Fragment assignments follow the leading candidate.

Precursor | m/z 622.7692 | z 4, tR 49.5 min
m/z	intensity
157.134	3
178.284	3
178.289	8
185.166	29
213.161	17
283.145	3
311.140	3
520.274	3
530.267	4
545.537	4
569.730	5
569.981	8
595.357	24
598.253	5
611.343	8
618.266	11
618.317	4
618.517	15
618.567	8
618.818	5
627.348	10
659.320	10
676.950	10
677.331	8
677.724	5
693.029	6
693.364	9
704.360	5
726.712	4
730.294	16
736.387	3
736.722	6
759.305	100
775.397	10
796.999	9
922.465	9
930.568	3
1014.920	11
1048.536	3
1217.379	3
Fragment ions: y6 at 704.360; y7 at 775.397; y8 at 922.465; y9++ at 530.267; y19++ at 1014.920; y19+++ at 676.950; y20+++ at 730.294; y21+++ at 759.305; y21++++ at 569.730; y22+++ at 796.999; b2 at 213.161; a2 at 185.166; parent-H2O++++ at 618.266; parent-NH3++++ at 618.517; y21++++ 13C at 569.981
Suggested sequence: VLSC(cam)GN(-nh3)GGSHC(cam)DAMHFAEELTGR - very low
Observed mass: 2487.048 Da

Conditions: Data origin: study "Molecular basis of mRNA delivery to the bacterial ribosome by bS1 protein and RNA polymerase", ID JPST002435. This one is from Escherichia coli. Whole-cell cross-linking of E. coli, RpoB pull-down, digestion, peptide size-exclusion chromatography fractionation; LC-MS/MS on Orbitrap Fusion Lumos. Conditions of this sample: fraction: peptide SEC fraction 8. The protease used was trypsin. MS/MS on Orbitrap Fusion Lumos, fragmentation by HCD.